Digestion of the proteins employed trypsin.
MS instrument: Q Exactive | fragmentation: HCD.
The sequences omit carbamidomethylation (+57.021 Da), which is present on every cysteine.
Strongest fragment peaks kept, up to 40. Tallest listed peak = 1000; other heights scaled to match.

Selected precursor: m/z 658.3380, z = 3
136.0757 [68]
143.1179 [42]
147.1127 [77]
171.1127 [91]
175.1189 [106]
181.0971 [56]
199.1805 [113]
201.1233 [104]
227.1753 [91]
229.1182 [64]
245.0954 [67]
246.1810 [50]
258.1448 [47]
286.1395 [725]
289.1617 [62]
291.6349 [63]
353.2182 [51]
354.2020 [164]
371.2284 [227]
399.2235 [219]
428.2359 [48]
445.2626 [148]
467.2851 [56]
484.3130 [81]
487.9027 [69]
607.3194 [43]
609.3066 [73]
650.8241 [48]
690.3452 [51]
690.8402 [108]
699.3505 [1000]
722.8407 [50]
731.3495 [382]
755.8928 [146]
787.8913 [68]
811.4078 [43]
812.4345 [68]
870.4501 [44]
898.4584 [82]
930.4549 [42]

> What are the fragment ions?
y1 +R (175.1189), y2 +N (289.1617), y3 +R (445.2626), y10²⁺ (609.3066), y12²⁺ +PM[Oxidation] (731.3495), y13²⁺ +L (787.8913), y16²⁺ +GDL (930.4549), b2 +LG (171.1127), b3 +D (286.1395), b4 +L (399.2235), y3-NH3 (428.2359), y12-CH4SO²⁺ (699.3505), y12-NH3²⁺ (722.8407), y13-CH4SO²⁺ (755.8928), y16-CH4SO²⁺ (898.4584), a2 (143.1179), a3 (258.1448), a4 (371.2284), LL-CO internal (199.1805), DL-CO internal (201.1233), LL internal (227.1753), DL internal (229.1182), PM[Oxidation] internal (245.0954)

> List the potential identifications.
LGDLLPM[Oxidation]MGLNIEDRNR
Assignment confidence: fairly confident, 90%
Competing matches: LGDLLPMM[Oxidation]GLNIEDRNR (doubtful, 5%)

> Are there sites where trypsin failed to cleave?
Count: 1. Location: after R15.

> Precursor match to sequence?
With a calculated m/z of 658.3363, the error comes to +2.6 ppm.

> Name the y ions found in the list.
y1, y2, y3, y10, y12, y13 and y16.